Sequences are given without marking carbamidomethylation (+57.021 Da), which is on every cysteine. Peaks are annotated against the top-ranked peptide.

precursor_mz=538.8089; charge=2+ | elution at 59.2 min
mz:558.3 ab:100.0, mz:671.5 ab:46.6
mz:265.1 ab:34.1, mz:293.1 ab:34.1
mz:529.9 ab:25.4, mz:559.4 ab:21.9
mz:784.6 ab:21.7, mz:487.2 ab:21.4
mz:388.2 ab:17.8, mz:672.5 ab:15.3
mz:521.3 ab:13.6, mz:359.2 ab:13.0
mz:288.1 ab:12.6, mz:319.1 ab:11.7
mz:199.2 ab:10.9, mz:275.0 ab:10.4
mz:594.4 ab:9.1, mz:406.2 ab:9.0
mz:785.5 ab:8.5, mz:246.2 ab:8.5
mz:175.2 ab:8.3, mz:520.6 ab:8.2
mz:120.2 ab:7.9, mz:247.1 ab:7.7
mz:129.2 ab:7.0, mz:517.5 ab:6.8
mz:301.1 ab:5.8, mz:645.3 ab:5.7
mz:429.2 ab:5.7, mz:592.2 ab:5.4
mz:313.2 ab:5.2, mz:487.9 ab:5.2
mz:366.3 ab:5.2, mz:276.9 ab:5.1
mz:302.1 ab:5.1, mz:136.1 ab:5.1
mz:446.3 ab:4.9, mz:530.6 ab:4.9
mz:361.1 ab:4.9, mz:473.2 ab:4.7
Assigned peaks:
y_1+	175.2
y_2+	246.2
y_3+	359.2
y_4+	487.2
y_5+	558.3
y_6+	671.5
y_7+	784.6
b_2+	293.1
b_3+	406.2
b_3-H2O+	388.2
a_2+	265.1
p-H2O++	529.9
Imm-Y	136.1
y_5+ 13C	559.4
y_6+ 13C	672.5
y_7+ 13C	785.5
Shortlist:
1. EYLIAQIAR (near certain, 99%)
Elemental formula: C49H81N13O14
Calculated mass: 1075.6026 Da
Explained intensity: 69%
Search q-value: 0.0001
Protein's organism: Methylorubrum extorquens
Measured neutral mass: 1075.603 Da
Residues whose order the peaks leave open: E1-Y2

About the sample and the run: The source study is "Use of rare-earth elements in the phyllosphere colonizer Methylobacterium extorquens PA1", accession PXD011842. Organism: Methylorubrum extorquens PA1. Experimental condition: strain: PA1; material: bacterial cells; setting: in planta (Arabidopsis thaliana phyllosphere). The protease here was trypsin. Setup: Orbitrap Fusion, HCD. Low-resolution MS/MS; allow 0.5 m/z on fragment masses.